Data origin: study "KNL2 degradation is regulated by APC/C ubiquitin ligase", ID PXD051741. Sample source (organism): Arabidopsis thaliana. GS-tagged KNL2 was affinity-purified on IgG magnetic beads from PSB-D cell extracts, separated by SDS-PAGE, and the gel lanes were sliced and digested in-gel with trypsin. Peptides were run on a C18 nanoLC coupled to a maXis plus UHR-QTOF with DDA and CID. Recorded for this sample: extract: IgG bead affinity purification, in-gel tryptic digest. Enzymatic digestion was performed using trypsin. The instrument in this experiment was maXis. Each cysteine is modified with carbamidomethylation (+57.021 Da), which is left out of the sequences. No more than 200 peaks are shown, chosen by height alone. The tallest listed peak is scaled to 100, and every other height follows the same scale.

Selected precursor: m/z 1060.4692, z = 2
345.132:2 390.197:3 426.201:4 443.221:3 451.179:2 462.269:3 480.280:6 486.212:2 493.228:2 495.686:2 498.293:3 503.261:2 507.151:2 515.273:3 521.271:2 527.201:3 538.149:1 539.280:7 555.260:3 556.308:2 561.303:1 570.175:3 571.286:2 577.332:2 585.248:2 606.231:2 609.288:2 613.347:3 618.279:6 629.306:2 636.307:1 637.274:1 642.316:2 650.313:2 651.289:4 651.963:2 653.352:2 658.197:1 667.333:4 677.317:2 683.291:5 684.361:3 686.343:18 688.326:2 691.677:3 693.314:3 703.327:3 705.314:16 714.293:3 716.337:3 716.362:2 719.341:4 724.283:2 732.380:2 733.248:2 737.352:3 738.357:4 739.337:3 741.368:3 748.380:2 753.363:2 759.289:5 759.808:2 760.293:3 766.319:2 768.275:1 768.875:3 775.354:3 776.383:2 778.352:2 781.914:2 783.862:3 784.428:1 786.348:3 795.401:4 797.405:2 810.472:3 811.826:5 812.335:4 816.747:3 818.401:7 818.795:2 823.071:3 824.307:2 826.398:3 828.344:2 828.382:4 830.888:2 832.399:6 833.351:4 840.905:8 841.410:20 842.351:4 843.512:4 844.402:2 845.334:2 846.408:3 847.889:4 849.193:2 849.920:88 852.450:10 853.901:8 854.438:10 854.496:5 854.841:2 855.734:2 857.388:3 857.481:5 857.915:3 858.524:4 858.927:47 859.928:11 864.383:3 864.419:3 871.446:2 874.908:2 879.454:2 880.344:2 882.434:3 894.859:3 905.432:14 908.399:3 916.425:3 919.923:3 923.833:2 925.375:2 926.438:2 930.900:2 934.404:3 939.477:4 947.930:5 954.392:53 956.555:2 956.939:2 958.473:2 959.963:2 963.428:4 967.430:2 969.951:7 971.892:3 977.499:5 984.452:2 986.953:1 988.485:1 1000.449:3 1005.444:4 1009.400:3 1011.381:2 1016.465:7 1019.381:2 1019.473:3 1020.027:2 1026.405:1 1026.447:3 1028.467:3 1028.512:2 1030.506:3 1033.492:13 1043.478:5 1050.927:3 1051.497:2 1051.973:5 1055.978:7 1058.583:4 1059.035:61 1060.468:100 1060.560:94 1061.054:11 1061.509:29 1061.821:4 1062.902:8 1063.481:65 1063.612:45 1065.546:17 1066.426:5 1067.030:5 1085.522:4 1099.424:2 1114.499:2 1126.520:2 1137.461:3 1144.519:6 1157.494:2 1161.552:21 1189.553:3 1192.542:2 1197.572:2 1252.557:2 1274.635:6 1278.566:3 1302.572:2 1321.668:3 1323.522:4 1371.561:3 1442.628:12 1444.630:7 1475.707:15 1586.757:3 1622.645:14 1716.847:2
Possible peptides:
#1 VLPSTPSDWQNEDANSM[+15.9949]GR | high
Mods: oxidation on M17 | Elemental formula: C87H134N26O34S | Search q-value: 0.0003
Peak labels: 480.280: b5-H2O+, 498.293: b5+, 577.332: b6-H2O+, 651.289: y6+, 766.319: y7+, 797.405: b8+, 811.826: y14++, 812.335: y14++ isotope, 954.392: y17++, 1009.400: y9+, 1028.467: parent-CH4SO++, 1060.468: parent++, 1137.461: y10+, 1323.522: y11+, 1622.645: y14+